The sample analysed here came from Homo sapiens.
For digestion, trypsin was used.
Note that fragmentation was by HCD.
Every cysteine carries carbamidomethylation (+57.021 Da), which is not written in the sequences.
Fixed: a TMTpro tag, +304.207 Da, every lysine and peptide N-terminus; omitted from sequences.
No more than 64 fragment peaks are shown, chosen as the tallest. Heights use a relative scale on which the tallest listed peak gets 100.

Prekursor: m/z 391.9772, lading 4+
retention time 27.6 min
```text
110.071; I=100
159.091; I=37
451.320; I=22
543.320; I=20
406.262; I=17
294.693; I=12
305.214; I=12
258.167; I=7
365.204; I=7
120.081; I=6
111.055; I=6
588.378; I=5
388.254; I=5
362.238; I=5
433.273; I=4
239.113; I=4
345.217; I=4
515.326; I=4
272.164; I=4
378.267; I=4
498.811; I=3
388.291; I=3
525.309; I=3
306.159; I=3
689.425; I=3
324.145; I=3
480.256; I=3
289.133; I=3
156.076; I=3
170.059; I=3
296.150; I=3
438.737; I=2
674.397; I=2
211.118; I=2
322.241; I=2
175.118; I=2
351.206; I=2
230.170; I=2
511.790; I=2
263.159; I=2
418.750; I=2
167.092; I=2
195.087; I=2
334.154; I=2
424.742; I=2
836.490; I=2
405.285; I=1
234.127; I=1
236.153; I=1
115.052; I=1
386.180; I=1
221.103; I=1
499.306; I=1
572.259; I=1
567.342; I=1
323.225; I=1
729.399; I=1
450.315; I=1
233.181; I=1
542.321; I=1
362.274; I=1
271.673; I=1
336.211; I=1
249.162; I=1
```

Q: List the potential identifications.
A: THWFTHK (near certain)

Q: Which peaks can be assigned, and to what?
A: 110.07 = immonium H; 120.08 = immonium F; 159.09 = immonium W; 211.12 = internal-TH-CO; 221.10 = internal-TH-H2O; 239.11 = internal-TH; 263.16 = b2-H2O++; 272.16 = b2++; 294.69 = y2++; 296.15 = internal-HW-CO; 305.21 = tag ion; 306.16 = internal-WF-CO; 324.15 = internal-HW; 334.15 = internal-WF; 336.21 = y3-H2O++; 345.22 = y3++; 365.20 = b3++; 378.27 = a1; 386.18 = internal-FTH; 406.26 = b1; 418.75 = y4++; 438.74 = b4++; 451.32 = y1; 480.26 = b5-H2O++; 511.79 = y5++; 515.33 = a2; 525.31 = b2-H2O; 543.32 = b2; 572.26 = internal-HWFT; 588.38 = y2; 689.43 = y3; 729.40 = b3; 836.49 = y4

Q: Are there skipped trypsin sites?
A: It has none.

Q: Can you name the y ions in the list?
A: y1, y2, y3, y4 and y5.

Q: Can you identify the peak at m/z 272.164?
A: For m/z 272.164, the assignment is b2++: the first 2 residues (TH), charge 2+.

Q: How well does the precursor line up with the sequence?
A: Computed m/z 391.9775, giving -0.7 ppm error.